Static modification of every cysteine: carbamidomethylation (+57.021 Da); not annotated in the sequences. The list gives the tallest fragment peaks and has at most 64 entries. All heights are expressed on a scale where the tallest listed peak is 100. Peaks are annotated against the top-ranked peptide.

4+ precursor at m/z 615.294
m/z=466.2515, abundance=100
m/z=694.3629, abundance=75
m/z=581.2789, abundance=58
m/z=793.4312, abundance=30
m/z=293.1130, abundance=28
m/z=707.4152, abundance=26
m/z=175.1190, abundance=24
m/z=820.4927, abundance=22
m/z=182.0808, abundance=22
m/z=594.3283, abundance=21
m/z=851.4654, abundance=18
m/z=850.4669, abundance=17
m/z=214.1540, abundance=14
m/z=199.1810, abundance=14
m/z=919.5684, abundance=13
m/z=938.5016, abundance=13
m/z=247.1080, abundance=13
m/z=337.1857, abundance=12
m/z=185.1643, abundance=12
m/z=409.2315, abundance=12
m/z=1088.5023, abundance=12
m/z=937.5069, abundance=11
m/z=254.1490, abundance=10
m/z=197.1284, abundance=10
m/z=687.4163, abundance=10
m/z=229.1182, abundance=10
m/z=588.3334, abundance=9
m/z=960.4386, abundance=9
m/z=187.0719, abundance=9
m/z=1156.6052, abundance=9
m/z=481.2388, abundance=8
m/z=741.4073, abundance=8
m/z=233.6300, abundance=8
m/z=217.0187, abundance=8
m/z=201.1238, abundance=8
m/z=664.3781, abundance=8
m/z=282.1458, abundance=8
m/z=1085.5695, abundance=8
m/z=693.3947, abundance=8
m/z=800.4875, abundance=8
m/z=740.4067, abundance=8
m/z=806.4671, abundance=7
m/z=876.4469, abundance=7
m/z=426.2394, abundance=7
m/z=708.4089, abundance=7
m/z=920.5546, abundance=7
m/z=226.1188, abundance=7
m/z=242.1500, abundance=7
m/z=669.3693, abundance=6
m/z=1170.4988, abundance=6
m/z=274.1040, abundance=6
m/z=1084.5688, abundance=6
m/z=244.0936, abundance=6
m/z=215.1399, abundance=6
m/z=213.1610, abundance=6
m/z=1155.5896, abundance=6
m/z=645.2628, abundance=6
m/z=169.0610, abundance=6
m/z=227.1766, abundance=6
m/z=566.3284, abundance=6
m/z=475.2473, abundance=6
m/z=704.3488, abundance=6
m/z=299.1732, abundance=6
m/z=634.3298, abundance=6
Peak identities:
- y_1 +R, 175.12
- y_3 +PH, 409.23
- y_4 +G, 466.25
- y_4^2+, 233.63
- y_5 +D, 581.28
- y_6 +L, 694.36
- y_7 +V, 793.43
- b_2 +EG, 187.07
- b_2-H2O, 169.06
- b_3-H2O, 282.15
- internal TGD, 274.10
Proposed sequence: EGLMTTIHAYTGDQM(ox)VLDGPHR
P(correct): 0.55
Other possibilities: EGLM(ox)TTIHAYTGDQMVLDGPHR (prob. 0.35)
The peaks do not settle the modification site.

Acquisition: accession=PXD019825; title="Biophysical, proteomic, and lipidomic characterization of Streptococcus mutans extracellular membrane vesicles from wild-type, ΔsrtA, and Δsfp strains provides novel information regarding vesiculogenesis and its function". The analysed material came from Streptococcus mutans serotype C. Experimental condition: material: cytoplasmic membrane; medium: Terleckyj defined medium; genotype: wild type. The digest was prepared with trypsin. Data acquired on Q Exactive HF.